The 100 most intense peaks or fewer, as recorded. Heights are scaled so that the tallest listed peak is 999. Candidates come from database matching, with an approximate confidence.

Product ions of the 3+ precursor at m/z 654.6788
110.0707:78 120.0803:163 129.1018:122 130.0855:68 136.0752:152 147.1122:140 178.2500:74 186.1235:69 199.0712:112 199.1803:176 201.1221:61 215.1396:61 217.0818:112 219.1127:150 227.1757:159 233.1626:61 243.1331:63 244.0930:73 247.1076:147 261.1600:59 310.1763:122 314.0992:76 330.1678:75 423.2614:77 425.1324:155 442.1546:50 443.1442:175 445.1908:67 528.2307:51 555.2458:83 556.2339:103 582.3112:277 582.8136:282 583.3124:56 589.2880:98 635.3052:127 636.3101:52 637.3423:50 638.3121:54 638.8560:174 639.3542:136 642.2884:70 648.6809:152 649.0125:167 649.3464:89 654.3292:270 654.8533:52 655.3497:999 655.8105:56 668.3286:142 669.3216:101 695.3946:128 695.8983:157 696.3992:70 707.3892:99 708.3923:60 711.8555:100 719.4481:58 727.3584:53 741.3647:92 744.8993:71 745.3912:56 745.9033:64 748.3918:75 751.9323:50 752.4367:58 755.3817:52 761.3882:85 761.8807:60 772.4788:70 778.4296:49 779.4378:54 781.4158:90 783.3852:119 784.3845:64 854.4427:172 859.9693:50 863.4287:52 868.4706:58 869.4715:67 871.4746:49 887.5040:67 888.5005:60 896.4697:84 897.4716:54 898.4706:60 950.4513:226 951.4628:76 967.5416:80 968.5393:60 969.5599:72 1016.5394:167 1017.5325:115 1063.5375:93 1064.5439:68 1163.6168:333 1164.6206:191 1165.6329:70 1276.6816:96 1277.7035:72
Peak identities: 147.1122 [y1 +K], 310.1763 [y2 +Y], 423.2614 [y3 +L], 772.4788 [y6 +HLV], 887.5040 [y7 +D], 1016.5394 [y8 +E], 1163.6168 [y9 +F], 582.3112 [y9^2], 1276.6816 [y10 +I], 638.8560 [y10^2], 695.3946 [y11^2 +L], 751.9323 [y12^2 +I], 859.9693 [y14^2 +SE], 244.0930 [b2 +QD], 129.1018 [y1-18], 130.0855 [y1-17], 869.4715 [y7-18], 314.0992 [b3-17], 442.1546 [b4-18], 443.1442 [b4-17], 555.2458 [b5-18], 556.2339 [b5-17], 668.3286 [b6-18], 669.3216 [b6-17], 781.4158 [b7-18], 711.8555 [b12-18^2], 761.3882 [b13-18^2], 761.8807 [b13-17^2], 648.6809 [precursor-18^3], 199.0712 [internal-SE-18], 199.1803 [internal-IL-28], 215.1396 [internal-EI-28], 217.0818 [internal-SE], 227.1757 [internal-IL], 243.1331 [internal-EI], 261.1600 [internal-IF], 330.1678 [internal-SEI], 445.1908 [internal-DSEI], 110.0707 [immonium H], 120.0803 [immonium F], 136.0752 [immonium Y], 582.8136 [y9^2+i], 583.3124 [y9^2+2i], 639.3542 [y10^2+i], 649.0125 [precursor-18^3+i], 649.3464 [precursor-18^3+2i], 695.8983 [y11^2+i], 696.3992 [y11^2+2i], 752.4367 [y12^2+i], 888.5005 [y7+i], 1164.6206 [y9+i], 1165.6329 [y9+2i]
Rank 1: QDSEILIFEDHLVLYK
Certainty: near certain
Modifications: none | Elemental formula: C91H140N20O28 | Monoisotopic mass: 1961.0146 Da | Precursor mass error: -0.0 ppm | Matched intensity: 54% | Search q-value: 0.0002 | Neutral mass: 1961.015 Da | Order taken from the database: Q1-D2, S3-E4, H11-V13

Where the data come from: Conditions of this sample: organism: Saccharomyces cerevisiae. Digestion of the proteins employed trypsin. The fragmentation method was HCD.